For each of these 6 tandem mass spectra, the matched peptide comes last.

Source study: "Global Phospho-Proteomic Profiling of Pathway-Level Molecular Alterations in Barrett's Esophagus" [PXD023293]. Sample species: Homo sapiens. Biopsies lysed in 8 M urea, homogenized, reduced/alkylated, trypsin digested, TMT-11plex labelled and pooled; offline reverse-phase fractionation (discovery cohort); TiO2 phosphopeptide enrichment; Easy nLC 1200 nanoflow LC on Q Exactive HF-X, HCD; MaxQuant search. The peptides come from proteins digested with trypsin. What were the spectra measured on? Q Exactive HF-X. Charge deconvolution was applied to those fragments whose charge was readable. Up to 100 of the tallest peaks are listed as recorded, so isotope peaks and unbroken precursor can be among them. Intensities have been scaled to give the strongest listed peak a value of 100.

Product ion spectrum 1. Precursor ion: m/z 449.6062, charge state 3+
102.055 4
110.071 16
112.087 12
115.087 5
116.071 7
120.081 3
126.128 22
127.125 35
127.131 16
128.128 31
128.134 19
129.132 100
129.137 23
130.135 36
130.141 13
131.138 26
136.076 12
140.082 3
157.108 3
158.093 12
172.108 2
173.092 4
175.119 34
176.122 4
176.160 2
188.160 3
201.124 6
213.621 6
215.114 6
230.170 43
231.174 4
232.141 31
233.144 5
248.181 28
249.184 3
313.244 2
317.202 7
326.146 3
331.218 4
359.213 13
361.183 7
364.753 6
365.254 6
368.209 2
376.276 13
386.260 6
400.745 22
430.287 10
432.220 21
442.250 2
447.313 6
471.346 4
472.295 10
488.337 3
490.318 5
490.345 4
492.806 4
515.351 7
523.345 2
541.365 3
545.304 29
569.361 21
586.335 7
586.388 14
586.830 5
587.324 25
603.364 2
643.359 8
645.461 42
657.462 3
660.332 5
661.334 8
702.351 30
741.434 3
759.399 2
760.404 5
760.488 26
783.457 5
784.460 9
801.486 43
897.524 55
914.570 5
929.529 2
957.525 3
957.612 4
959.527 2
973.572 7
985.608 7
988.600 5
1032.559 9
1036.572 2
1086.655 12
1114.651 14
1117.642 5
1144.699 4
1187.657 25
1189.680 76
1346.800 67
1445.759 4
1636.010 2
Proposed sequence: [TMT6plex]-ELDDLK[TMT6plex]R [0.98]
Matched peaks: 175.12 is y1 | 645.46 is y3 | 760.49 is y4 | 988.60 is y6 | 359.21 is b1 | 472.30 is b2 | 587.32 is b3 | 702.35 is b4 | 157.11 is y1-H2O | 158.09 is y1-NH3 | 515.35 is y2-NH3 | 331.22 is a1 | 1346.80 is precursor | 102.06 is imm(E) | 112.09 is imm(R-NH3) | 230.17 is intact tag | 126.13 is reporter ion | 127.13 is reporter ion | 127.13 is reporter ion | 128.13 is reporter ion | 128.13 is reporter ion | 129.13 is reporter ion | 129.14 is reporter ion | 130.14 is reporter ion | 130.14 is reporter ion | 131.14 is reporter ion | 176.12 is y1 isotope | 231.17 is intact tag isotope

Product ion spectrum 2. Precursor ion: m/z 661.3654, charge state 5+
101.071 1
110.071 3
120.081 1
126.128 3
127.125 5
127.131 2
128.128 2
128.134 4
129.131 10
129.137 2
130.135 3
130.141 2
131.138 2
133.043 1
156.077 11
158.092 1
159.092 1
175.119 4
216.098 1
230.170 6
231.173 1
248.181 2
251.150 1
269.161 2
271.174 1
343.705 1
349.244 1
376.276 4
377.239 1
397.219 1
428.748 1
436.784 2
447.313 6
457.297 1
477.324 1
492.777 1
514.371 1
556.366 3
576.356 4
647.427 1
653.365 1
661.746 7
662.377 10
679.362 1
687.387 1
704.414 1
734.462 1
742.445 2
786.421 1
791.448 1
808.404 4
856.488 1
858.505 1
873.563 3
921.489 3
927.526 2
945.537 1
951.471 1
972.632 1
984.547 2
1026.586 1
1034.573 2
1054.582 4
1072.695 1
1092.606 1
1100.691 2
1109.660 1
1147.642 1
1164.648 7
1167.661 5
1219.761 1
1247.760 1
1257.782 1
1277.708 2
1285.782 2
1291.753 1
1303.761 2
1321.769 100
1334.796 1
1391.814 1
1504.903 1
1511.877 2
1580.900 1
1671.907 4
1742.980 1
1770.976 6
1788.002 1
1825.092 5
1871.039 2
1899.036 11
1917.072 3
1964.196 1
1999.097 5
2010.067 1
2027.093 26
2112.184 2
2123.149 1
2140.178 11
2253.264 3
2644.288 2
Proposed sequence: [TMT6plex]-RPAC[Carbamidomethyl]TLK[TMT6plex]PEC[Carbamidomethyl]VQQLLVC[Carbamidomethyl]SQEAK[TMT6plex] [0.99]
Matched peaks: 376.28 is y1 | 447.31 is y2 | 576.36 is y3 | 704.41 is y4 | 791.45 is y5 | 951.47 is y6 | 1285.78 is b7 | 1511.88 is b9 | 1671.91 is b10 | 1770.98 is b11 | 1899.04 is b12 | 2027.09 is b13 | 2140.18 is b14 | 2253.26 is b15 | 687.39 is y4-NH3 | 343.71 is y4-H2O++ | 2010.07 is b13-NH3 | 2123.15 is b14-NH3 | 1167.66 is b16-H2O++ | 1257.78 is a7 | 1742.98 is a11 | 1871.04 is a12 | 1999.10 is a13 | 2112.18 is a14 | 101.07 is imm(Q) | 133.04 is imm(C(cam)) | 230.17 is intact tag | 126.13 is reporter ion | 127.13 is reporter ion | 127.13 is reporter ion | 128.13 is reporter ion | 128.13 is reporter ion | 129.13 is reporter ion | 129.14 is reporter ion | 130.14 is reporter ion | 130.14 is reporter ion | 131.14 is reporter ion | 231.17 is intact tag isotope

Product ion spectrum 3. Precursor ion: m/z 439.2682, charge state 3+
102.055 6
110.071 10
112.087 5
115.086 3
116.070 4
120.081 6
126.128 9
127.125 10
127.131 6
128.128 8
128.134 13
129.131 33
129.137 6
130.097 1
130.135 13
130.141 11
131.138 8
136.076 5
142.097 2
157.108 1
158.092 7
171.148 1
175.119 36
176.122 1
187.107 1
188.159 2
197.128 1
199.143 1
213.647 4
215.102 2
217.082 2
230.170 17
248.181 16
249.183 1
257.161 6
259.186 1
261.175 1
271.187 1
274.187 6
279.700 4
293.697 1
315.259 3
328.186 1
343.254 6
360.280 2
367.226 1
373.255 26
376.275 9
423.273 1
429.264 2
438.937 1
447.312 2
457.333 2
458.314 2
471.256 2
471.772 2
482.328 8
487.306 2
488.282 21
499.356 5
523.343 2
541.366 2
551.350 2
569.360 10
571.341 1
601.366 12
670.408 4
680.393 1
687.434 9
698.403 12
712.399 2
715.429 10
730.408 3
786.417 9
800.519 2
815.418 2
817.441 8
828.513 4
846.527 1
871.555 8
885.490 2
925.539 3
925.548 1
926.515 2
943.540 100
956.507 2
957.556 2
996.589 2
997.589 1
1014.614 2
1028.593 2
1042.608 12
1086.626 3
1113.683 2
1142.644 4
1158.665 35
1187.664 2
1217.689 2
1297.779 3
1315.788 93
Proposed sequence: [TMT6plex]-LRSELDVVR [0.99]
Matched peaks: 175.12 is y1 | 274.19 is y2 | 373.26 is y3 | 488.28 is y4 | 601.37 is y5 | 730.41 is y6 | 817.44 is y7 | 343.25 is b1 | 499.36 is b2 | 293.70 is b3++ | 715.43 is b4 | 828.51 is b5 | 943.54 is b6 | 1042.61 is b7 | 571.34 is b8++ | 157.11 is y1-H2O | 158.09 is y1-NH3 | 257.16 is y2-NH3 | 471.26 is y4-NH3 | 712.40 is y6-H2O | 956.51 is y8-NH3 | 482.33 is b2-NH3 | 569.36 is b3-NH3 | 698.40 is b4-NH3 | 926.52 is b6-NH3 | 315.26 is a1 | 687.43 is a4 | 800.52 is a5 | 1014.61 is a7 | 1315.79 is precursor | 171.15 is internal-VV-CO | 187.11 is internal-DV-CO | 199.14 is internal-VV | 215.10 is internal-DV | 217.08 is internal-SE | 328.19 is internal-LDV | 102.06 is imm(E) | 112.09 is imm(R-NH3) | 230.17 is intact tag | 126.13 is reporter ion | 127.13 is reporter ion | 127.13 is reporter ion | 128.13 is reporter ion | 128.13 is reporter ion | 129.13 is reporter ion | 129.14 is reporter ion | 130.14 is reporter ion | 130.14 is reporter ion | 131.14 is reporter ion | 176.12 is y1 isotope

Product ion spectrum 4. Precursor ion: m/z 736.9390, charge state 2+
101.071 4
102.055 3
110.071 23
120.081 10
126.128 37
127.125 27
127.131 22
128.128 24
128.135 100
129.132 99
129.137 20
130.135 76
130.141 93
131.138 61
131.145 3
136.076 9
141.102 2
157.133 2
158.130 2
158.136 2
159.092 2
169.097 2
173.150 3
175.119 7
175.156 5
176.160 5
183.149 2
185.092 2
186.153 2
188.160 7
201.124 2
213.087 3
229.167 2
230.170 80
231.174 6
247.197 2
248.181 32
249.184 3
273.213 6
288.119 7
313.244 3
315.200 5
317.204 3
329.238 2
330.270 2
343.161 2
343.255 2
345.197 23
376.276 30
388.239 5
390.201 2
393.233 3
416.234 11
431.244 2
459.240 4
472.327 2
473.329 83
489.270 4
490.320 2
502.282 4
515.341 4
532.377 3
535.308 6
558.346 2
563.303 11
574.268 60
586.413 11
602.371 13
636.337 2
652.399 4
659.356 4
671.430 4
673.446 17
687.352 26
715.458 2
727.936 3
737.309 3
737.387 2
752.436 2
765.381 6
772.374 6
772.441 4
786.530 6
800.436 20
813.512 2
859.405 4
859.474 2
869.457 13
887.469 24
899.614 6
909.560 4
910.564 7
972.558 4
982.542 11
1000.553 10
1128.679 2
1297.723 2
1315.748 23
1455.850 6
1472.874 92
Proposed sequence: [TMT6plex]-DNDLISLPK[TMT6plex] [0.99]
Matched peaks: 376.28 is y1 | 473.33 is y2 | 586.41 is y3 | 673.45 is y4 | 786.53 is y5 | 899.61 is y6 | 1128.68 is y8 | 345.20 is b1 | 459.24 is b2 | 574.27 is b3 | 687.35 is b4 | 800.44 is b5 | 887.47 is b6 | 1000.55 is b7 | 869.46 is b6-H2O | 982.54 is b7-H2O | 317.20 is a1 | 431.24 is a2 | 659.36 is a4 | 772.44 is a5 | 859.47 is a6 | 972.56 is a7 | 727.94 is precursor-H2O++ | 1472.87 is precursor | 201.12 is internal-IS | 343.16 is internal-NDL | 230.17 is intact tag | 126.13 is reporter ion | 127.13 is reporter ion | 127.13 is reporter ion | 128.13 is reporter ion | 128.14 is reporter ion | 129.13 is reporter ion | 129.14 is reporter ion | 130.14 is reporter ion | 130.14 is reporter ion | 131.14 is reporter ion | 131.15 is reporter ion | 231.17 is intact tag isotope

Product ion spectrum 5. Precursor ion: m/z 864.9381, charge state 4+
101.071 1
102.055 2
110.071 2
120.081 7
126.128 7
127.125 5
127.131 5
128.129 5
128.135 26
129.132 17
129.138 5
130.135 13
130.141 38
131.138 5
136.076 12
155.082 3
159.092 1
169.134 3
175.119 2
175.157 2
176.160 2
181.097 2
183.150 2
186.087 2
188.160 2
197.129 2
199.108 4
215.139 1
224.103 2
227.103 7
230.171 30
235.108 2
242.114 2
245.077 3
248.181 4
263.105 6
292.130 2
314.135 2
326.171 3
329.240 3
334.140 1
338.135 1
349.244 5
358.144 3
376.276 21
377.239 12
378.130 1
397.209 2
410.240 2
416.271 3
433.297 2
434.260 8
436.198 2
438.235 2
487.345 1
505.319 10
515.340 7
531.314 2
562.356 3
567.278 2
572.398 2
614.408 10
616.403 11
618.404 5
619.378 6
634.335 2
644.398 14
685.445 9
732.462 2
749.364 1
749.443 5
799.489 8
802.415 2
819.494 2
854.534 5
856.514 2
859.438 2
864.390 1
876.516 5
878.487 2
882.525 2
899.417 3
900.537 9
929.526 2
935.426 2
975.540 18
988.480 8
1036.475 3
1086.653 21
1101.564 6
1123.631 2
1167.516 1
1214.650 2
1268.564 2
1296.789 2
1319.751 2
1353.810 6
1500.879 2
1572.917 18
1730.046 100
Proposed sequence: [TMT6plex]-VSVVANTPSGPVEAFDFDEYQPEMLEK[TMT6plex] [0.99]
Matched peaks: 376.28 is y1 | 505.32 is y2 | 618.40 is y3 | 749.44 is y4 | 878.49 is y5 | 975.54 is y6 | 329.24 is b1 | 416.27 is b2 | 515.34 is b3 | 614.41 is b4 | 685.45 is b5 | 799.49 is b6 | 900.54 is b7 | 882.53 is b7-H2O | 1123.63 is b10-H2O | 1319.75 is b12-H2O | 487.35 is a3 | 224.10 is internal-PSG-H2O | 242.11 is internal-PSG | 326.17 is internal-PVE | 334.14 is internal-AFD | 358.14 is internal-PEM | 378.13 is internal-DFD | 397.21 is internal-PVEA | 438.24 is internal-PSGPV | 567.28 is internal-PSGPVE | 101.07 is imm(Q) | 102.06 is imm(E) | 120.08 is imm(F) | 136.08 is imm(Y) | 230.17 is intact tag | 126.13 is reporter ion | 127.13 is reporter ion | 127.13 is reporter ion | 128.13 is reporter ion | 128.14 is reporter ion | 129.13 is reporter ion | 129.14 is reporter ion | 130.14 is reporter ion | 130.14 is reporter ion | 131.14 is reporter ion

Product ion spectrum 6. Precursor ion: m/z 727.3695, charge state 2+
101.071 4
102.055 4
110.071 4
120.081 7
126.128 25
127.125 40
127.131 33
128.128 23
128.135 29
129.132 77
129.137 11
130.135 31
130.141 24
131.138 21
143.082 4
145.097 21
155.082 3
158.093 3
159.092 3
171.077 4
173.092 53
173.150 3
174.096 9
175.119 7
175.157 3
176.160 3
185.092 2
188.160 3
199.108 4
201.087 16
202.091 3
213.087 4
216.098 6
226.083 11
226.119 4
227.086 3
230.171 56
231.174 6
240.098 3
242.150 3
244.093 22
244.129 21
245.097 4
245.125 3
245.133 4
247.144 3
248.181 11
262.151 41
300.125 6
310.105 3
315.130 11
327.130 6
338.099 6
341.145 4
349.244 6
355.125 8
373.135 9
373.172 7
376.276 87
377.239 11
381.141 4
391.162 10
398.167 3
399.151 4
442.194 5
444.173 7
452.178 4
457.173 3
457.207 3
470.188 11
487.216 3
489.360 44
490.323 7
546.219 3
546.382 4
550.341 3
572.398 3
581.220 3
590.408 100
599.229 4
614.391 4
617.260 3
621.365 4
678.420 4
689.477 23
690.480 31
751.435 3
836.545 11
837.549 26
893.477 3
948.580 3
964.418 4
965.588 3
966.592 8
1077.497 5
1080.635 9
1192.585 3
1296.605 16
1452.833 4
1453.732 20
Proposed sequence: [TMT6plex]-FLMGTNSPDSR [0.90]
Matched peaks: 175.12 is y1 | 262.15 is y2 | 964.42 is y9 | 1077.50 is y10 | 377.24 is b1 | 490.32 is b2 | 621.37 is b3 | 893.48 is b6 | 1192.59 is b9 | 158.09 is y1-NH3 | 245.13 is y2-NH3 | 457.21 is y4-NH3 | 349.24 is a1 | 1453.73 is precursor | 120.08 is imm(F) | 230.17 is intact tag | 126.13 is reporter ion | 127.13 is reporter ion | 127.13 is reporter ion | 128.13 is reporter ion | 128.14 is reporter ion | 129.13 is reporter ion | 129.14 is reporter ion | 130.14 is reporter ion | 130.14 is reporter ion | 131.14 is reporter ion | 231.17 is intact tag isotope